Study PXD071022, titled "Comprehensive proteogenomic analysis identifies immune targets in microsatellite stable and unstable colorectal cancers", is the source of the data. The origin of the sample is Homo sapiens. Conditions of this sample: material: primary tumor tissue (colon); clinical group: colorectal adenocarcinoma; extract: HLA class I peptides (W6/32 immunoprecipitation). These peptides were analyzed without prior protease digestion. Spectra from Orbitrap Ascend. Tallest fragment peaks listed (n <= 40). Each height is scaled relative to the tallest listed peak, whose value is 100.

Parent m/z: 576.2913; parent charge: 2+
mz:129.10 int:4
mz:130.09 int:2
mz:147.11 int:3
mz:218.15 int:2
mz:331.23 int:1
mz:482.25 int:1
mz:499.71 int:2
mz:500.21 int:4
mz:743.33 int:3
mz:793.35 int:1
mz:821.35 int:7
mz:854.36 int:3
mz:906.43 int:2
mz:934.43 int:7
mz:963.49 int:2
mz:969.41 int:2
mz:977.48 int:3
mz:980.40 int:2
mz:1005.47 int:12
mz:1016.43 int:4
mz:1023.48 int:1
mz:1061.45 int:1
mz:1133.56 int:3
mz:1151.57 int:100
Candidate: STMERSELAK (probable)
Modified residues: none | Elemental formula: C46H82N14O18S | Explained intensity: 86% | Observed mass: 1150.568 Da
Peaks accounted for: {"129.10": "y_1-H2O", "130.09": "y_1-NH3", "147.11": "y_1", "218.15": "y_2", "331.23": "y_3", "482.25": "y_8++", "793.35": "a_7", "821.35": "b_7", "906.43": "a_8", "934.43": "b_8", "963.49": "y_8", "977.48": "a_9", "1005.47": "b_9", "1151.57": "parent"}